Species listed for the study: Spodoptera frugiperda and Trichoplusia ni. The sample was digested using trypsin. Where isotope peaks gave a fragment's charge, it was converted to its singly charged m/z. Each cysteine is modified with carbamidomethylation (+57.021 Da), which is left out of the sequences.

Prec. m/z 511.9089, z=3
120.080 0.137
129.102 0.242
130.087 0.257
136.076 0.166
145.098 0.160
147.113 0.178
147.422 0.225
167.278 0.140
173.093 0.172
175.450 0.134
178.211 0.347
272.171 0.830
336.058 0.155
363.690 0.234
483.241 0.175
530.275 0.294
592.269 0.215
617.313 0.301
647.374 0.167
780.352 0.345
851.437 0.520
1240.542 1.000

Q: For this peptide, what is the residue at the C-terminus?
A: Lysine [K].

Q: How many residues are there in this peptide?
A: Its length is 13 residues.

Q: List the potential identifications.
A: RLMESHGENEGFK (0.99)

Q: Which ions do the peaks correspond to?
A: y1 = 147.113 | y7 = 780.352 | b4 = 530.275 | b5 = 617.313 | b10++ = 592.269 | b11 = 1240.542 | y1-H2O = 129.102 | y1-NH3 = 130.087 | immonium F = 120.080